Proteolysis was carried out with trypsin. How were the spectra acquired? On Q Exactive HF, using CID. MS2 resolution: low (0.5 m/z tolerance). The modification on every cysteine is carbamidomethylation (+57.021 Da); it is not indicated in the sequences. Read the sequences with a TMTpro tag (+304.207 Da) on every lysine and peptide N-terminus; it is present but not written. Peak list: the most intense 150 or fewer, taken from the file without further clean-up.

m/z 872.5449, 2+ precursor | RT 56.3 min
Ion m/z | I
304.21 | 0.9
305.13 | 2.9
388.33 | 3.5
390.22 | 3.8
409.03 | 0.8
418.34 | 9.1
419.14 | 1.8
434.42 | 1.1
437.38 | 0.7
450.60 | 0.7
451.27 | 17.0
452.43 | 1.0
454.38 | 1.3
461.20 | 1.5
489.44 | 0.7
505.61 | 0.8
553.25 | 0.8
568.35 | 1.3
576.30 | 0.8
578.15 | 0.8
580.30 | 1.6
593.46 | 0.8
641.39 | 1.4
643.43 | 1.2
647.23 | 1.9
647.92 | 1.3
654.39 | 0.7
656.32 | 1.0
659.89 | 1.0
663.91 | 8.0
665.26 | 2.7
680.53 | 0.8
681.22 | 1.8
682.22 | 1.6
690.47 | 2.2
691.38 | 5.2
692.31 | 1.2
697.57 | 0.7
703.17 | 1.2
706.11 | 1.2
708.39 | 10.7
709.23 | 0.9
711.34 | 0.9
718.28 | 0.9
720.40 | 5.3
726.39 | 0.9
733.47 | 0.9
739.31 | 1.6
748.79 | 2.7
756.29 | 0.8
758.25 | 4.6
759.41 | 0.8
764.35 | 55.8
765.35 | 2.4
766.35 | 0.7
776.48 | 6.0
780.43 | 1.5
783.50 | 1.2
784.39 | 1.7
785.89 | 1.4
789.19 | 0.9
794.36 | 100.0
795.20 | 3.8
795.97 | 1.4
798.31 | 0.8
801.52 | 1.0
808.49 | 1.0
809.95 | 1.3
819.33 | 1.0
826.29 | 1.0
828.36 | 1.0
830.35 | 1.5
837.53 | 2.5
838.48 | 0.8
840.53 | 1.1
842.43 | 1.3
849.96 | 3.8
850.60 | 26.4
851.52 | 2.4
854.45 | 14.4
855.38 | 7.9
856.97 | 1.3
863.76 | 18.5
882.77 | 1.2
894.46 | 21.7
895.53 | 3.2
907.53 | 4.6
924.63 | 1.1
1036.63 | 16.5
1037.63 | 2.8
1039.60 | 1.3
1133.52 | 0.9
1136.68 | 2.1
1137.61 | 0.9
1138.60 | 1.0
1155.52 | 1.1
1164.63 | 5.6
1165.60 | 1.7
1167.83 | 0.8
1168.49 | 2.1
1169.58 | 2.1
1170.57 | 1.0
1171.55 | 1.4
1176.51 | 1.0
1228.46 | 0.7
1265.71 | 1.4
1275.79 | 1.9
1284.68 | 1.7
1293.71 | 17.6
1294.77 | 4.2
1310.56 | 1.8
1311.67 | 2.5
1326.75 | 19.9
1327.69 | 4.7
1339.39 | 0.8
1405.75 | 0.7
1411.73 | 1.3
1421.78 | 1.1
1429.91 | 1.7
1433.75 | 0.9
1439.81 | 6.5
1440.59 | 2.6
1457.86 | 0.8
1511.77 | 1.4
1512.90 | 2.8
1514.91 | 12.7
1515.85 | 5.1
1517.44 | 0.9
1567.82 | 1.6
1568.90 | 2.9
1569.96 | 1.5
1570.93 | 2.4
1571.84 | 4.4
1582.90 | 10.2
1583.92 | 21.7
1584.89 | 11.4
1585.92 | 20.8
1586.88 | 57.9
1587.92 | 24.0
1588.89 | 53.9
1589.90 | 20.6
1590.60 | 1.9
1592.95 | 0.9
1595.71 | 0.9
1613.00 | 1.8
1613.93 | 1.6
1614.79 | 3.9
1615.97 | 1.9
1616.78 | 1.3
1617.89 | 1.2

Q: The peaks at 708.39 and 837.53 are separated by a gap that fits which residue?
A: The peaks are 129.14 apart, matching glutamate (E) with residue mass 129.04.

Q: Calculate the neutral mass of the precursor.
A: Mass (neutral) 1743.075 Da, computed as (m/z − 1.00728) × 2.

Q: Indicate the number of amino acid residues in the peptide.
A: A total of 7 residues.

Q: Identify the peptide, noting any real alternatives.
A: {"IKGEQEK": "secure, 98%"}

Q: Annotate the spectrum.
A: 451.27 (y1 +K) | 708.39 (y3 +QE) | 837.53 (y4 +E) | 894.46 (y5 +G) | 1326.75 (y6 +K) | 663.91 (y6++) | 418.34 (b1 +I) | 850.60 (b2 +K) | 907.53 (b3 +G) | 1036.63 (b4 +E) | 1164.63 (b5 +Q) | 1293.71 (b6 +E) | 690.47 (y3-H2O) | 691.38 (y3-NH3) | 390.22 (a1) | 1136.68 (a5) | 863.76 (prec-H2O++) | 452.43 (y1 iso1) | 692.31 (y3-NH3 iso1) | 709.23 (y3 iso1) | 838.48 (y4 iso1) | 851.52 (b2 iso1) | 895.53 (y5 iso1) | 1037.63 (b4 iso1) | 1165.60 (b5 iso1) | 1294.77 (b6 iso1) | 1327.69 (y6 iso1)

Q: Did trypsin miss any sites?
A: 1 left uncut: after K2.